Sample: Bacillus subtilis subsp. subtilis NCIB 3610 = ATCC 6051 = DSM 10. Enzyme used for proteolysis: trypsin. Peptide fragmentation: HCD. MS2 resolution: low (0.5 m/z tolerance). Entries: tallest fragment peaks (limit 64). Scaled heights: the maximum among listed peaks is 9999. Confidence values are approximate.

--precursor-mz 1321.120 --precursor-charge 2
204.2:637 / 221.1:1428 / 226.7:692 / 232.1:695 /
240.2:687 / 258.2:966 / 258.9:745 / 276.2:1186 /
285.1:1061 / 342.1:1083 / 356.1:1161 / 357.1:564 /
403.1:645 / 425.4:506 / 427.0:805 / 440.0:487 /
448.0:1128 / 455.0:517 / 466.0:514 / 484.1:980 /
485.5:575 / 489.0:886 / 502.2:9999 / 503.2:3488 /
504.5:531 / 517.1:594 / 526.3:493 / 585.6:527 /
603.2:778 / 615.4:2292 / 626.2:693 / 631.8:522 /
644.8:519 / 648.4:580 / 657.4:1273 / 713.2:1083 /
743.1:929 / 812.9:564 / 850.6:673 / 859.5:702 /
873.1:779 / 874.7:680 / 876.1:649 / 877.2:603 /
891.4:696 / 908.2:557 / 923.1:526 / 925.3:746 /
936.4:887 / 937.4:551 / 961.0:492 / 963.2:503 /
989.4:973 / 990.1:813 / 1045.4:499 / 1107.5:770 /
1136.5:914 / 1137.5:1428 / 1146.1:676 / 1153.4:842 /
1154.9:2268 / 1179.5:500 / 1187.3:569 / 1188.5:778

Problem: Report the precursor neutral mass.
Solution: By the relation M = (m/z − 1.00728) × 2, M is 2640.225 Da.

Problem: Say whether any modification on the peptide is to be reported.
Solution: Yes. Mods: oxidation on M1.

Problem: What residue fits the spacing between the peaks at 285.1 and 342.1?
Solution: Subtraction gives 57.0, which matches the residue mass of glycine (G) (57.0).

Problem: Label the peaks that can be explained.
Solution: 276.2 = y2+ | 502.2 = y4+ | 615.4 = y5+ | 285.1 = b2+ | 342.1 = b3+ | 626.2 = b6+ | 713.2 = b7+ | 989.4 = b9+ | 258.2 = y2-H2O+ | 503.2 = y4+ 13C

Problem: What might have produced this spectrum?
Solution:
1. M(ox)HGLGNSYIYVNQFEEQLPEEK - confident, 99%